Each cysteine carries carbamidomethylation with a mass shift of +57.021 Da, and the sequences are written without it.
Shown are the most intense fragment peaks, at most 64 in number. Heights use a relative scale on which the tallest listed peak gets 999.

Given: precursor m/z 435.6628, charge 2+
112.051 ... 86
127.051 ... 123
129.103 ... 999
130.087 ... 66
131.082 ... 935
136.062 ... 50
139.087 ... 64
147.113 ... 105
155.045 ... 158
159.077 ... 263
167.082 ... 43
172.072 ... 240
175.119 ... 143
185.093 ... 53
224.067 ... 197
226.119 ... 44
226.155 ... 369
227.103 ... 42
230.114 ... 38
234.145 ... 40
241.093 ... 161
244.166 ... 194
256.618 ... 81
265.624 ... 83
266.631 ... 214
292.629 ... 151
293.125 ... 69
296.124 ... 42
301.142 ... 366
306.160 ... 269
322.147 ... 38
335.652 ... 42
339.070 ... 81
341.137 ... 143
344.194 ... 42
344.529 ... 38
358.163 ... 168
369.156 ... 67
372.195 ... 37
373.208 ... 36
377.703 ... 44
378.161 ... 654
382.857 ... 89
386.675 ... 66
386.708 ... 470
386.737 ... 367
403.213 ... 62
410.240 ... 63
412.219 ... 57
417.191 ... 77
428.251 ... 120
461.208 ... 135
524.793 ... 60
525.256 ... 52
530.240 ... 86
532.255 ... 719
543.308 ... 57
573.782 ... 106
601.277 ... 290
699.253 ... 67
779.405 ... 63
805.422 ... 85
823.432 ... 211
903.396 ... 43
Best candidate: GNS[+79.9663]PEMR, near certain, 99%
Modifications: phosphorylation on S3 | Calculated mass: 869.3103 Da | Share of listed intensity explained: 29% | Cleavages seen: 4 of 6 | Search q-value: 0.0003 | From protein: Junctional cadherin 5-associated protein (JCAD, Q9P266) | Protein positions: 883-889 | Organism: Homo sapiens
Identified fragments:
112.051 ... 86 = ?
127.051 ... 123 = ?
129.103 ... 999 = ?
130.087 ... 66 = ?
131.082 ... 935 = ?
136.062 ... 50 = ?
139.087 ... 64 = ?
147.113 ... 105 = ?
155.045 ... 158 = b2-NH3
159.077 ... 263 = ?
167.082 ... 43 = ?
172.072 ... 240 = b2
175.119 ... 143 = y1
185.093 ... 53 = ?
224.067 ... 197 = ?
226.119 ... 44 = ?
226.155 ... 369 = ?
227.103 ... 42 = ?
230.114 ... 38 = ?
234.145 ... 40 = ?
241.093 ... 161 = b3-H3PO4
244.166 ... 194 = ?
256.618 ... 81 = ?
265.624 ... 83 = ?
266.631 ... 214 = y4++
292.629 ... 151 = ?
293.125 ... 69 = ?
296.124 ... 42 = ?
301.142 ... 366 = y5-H3PO4++
306.160 ... 269 = y2
322.147 ... 38 = ?
335.652 ... 42 = ?
339.070 ... 81 = b3
341.137 ... 143 = ?
344.194 ... 42 = ?
344.529 ... 38 = ?
358.163 ... 168 = y6-H3PO4++
369.156 ... 67 = ?
372.195 ... 37 = ?
373.208 ... 36 = ?
377.703 ... 44 = ?
378.161 ... 654 = ?
382.857 ... 89 = ?
386.675 ... 66 = precursor-H3PO4++
386.708 ... 470 = ?
386.737 ... 367 = ?
403.213 ... 62 = ?
410.240 ... 63 = ?
412.219 ... 57 = ?
417.191 ... 77 = y3-H2O
428.251 ... 120 = ?
461.208 ... 135 = ?
524.793 ... 60 = ?
525.256 ... 52 = ?
530.240 ... 86 = ?
532.255 ... 719 = y4
543.308 ... 57 = ?
573.782 ... 106 = ?
601.277 ... 290 = y5-H3PO4
699.253 ... 67 = y5
779.405 ... 63 = ?
805.422 ... 85 = ?
823.432 ... 211 = ?
903.396 ... 43 = ?

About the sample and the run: The sample was prepared from Homo sapiens. Sample conditions: material: brain tissue, entorhinal cortex; clinical group: Alzheimer's disease (Braak stage III-IV); extract: Fe(III)-IMAC phosphopeptide enrichment. Enzyme: trypsin. Note that the data were acquired on Q Exactive HF with HCD fragmentation.